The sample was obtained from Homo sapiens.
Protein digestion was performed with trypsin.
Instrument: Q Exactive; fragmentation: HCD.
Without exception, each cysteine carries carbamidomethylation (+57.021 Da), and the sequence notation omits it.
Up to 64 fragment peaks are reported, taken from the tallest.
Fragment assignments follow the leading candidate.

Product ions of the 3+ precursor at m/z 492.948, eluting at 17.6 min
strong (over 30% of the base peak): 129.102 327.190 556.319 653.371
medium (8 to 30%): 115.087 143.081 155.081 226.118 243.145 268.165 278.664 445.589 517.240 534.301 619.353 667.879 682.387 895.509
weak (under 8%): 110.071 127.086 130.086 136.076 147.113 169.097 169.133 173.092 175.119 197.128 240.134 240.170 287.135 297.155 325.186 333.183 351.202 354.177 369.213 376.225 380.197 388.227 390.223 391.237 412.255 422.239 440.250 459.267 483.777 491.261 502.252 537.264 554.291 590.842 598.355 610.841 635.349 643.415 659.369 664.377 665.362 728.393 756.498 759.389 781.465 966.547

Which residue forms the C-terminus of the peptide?
Residue: arginine (R).

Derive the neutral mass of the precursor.
Mass (neutral) 1475.822 Da, computed as (m/z − 1.00728) × 3.

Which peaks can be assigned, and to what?
a2+	115.087
PG-CO internal	127.086
b2+	143.081
PG internal	155.081
AP internal	169.097
TA internal	173.092
y1+	175.119
APG internal	226.118
b3+	240.134
NK internal	243.145
PGL internal	268.165
y6++	278.664
TAN internal	287.135
b4+	297.155
y7++	327.190
PGLT internal	369.213
y4+	388.227
y8++	391.237
PGLTA internal	440.250
y14+++	445.589
y5+	459.267
y10++	483.777
y11++	534.301
PGLTAN internal	554.291
y6+	556.319
y12++	590.842
y13-NH3++	610.841
y13++	619.353
y7+	653.371
y14-NH3++	659.369
y14++	667.879
y8+	781.465
y9+	895.509
y10+	966.547

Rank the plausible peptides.
AAPGLTANKPPAAAAR - 99%